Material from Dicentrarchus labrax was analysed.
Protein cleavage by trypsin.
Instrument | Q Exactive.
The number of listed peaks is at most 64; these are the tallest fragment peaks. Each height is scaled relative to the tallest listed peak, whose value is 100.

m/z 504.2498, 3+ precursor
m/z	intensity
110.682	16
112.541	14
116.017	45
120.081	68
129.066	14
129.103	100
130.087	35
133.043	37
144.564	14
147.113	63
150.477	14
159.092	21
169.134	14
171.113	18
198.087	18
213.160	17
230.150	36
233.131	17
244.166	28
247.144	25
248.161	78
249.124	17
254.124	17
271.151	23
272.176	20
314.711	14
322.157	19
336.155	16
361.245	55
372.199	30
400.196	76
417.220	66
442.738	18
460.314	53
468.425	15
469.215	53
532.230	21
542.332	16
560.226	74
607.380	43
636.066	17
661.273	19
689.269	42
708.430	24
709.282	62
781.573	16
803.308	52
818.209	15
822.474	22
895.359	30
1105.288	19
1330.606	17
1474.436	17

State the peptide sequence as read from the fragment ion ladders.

Since the precursor at m/z 504.2498 has charge 3+, its neutral mass is 1509.728 Da.

y ions read from the C-terminal end; the starting point is water plus a proton (19.018):
y1 147.113: +128.095 = K
y2 248.161: +101.048 = T
y3 361.245: +113.084 = L/I
y4 460.314: +99.069 = V
y5 607.380: +147.066 = F
y6 708.430: +101.050 = T
y7 822.474: +114.044 = N
MH+ - last y ion: 688.26 = a stretch that the mass alone does not identify

The b series is read from the N-terminus and starts from a proton (1.007):
b2 271.151: +270.144 = maybe N + R; order not shown
b3 400.196: +129.045 = E
b4 560.226: +160.030 = C(+57.02)
b5 689.269: +129.043 = E
b6 803.308: +114.039 = N

Result: [gap 270.144]EC[Carbamidomethyl]ENTFVLTK, incomplete where a mass is shown. Mass does not tell L from I, so L stands for either.

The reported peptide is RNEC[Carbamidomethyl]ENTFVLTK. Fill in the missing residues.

The gap of 270.144 is RN, calculated 270.144.
The peptide's calculated mass is 1509.725 Da.

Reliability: secure
Marked peaks:
147.113	y1
248.161	y2
361.245	y3
460.314	y4
607.380	y5
708.430	y6
822.474	y7
271.151	b2
400.196	b3
560.226	b4
689.269	b5
803.308	b6
129.103	y1-H2O
130.087	y1-NH3
230.150	y2-H2O
254.124	b2-NH3
372.199	a3
532.230	a4
661.273	a5
213.160	int VL
247.144	int FV
249.124	int TF
120.081	immonium F
133.043	immonium C(cam)